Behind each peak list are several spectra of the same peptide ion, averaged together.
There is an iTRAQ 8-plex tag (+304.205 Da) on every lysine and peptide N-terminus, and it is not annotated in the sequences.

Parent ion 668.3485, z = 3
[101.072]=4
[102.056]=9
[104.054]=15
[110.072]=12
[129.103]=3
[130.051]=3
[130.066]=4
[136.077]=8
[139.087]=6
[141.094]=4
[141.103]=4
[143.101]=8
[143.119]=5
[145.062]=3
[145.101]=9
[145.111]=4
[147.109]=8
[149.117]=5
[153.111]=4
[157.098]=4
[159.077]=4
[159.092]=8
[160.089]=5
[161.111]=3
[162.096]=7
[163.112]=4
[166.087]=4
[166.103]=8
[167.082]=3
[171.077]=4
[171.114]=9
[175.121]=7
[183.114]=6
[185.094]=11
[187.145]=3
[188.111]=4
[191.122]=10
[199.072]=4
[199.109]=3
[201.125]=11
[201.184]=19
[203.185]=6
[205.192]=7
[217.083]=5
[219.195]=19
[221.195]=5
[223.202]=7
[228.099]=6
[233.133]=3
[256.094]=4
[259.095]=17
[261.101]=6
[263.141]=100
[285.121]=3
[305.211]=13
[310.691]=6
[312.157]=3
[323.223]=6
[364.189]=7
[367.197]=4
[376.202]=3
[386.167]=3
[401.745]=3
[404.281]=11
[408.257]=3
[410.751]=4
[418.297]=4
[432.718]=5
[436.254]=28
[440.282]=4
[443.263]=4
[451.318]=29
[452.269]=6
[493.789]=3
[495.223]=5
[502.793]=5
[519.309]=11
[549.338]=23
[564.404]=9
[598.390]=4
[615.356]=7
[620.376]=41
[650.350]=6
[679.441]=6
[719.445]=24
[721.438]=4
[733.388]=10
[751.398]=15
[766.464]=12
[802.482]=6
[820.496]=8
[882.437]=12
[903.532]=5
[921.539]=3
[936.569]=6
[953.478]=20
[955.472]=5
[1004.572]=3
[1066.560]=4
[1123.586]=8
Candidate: MIAVTTTSGTGSEVTPF (99%)
Modifications: only the fixed ones; Elemental formula: C80[13C]7H143N20[15N]O30S; Intensity explained: 34%; Bond coverage: 9 of 16; From protein: Bifunctional aldehyde-alcohol dehydrogenase AdhE (adhE, P0A9Q7); Taxon: Escherichia coli
Peak identities: 102.06 imm E | 104.05 imm M | 166.09 y1 | 263.14 y2 | 305.21 whole tag | 364.19 y3 | 408.26 a1 | 436.25 b1 | 549.34 b2 | 620.38 b3 | 719.45 b4 | 802.48 b5-H2O | 820.50 b5 | 903.53 b6-H2O | 921.54 b6 | 1004.57 b7-H2O

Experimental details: The sample was taken from Escherichia coli. Fragmentation was carried out by HCD.